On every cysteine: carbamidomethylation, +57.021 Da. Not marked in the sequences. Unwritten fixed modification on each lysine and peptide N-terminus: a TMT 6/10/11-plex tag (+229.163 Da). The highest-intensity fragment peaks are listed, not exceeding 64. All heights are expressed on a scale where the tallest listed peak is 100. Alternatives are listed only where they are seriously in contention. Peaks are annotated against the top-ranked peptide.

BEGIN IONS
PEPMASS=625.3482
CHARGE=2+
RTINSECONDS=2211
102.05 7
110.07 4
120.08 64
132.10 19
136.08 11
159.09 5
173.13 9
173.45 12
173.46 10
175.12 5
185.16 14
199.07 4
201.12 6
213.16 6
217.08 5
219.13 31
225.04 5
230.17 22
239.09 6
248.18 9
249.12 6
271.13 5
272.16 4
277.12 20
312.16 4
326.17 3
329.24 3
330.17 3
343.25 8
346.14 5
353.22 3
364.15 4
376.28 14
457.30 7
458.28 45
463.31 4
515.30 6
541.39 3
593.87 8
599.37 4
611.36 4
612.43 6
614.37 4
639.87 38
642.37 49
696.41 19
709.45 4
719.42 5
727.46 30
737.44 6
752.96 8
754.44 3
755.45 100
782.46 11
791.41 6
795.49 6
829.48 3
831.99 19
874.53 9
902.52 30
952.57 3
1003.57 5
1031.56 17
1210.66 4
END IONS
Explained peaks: {"Imm-E": 102.05, "Imm-F": 120.08, "y1": 132.10, "int(ES-H2O)": 199.07, "y2-H2O": 201.12, "int(ES)": 217.08, "y2": 219.13, "whole tag": 230.17, "int(FE-CO)": 249.12, "int(FE)": 277.12, "y3-H2O": 330.17, "b1": 343.25, "int(FES-H2O)": 346.14, "int(FES)": 364.15, "b2": 458.28, "a4": 614.37, "b4": 642.37, "a5": 727.46, "b5-H2O": 737.44, "b5": 755.45, "b6": 902.52, "a7": 1003.57, "b7": 1031.56}
Candidate peptides:
* LDPSIFESL	confident, 99%
Molecular formula: C55[13C]4H93N10[15N]O18; Bond coverage: 7 of 8; Protein: RuvB-like 1 (RUVBL1, Q9Y265); Organism: Homo sapiens; Measured neutral mass: 1248.682 Da; Peptide ends: one end was not made by the enzyme

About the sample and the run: The sample analysed here came from Homo sapiens. Digestion enzyme: trypsin. Recorded with HCD fragmentation (instrument: Orbitrap Fusion).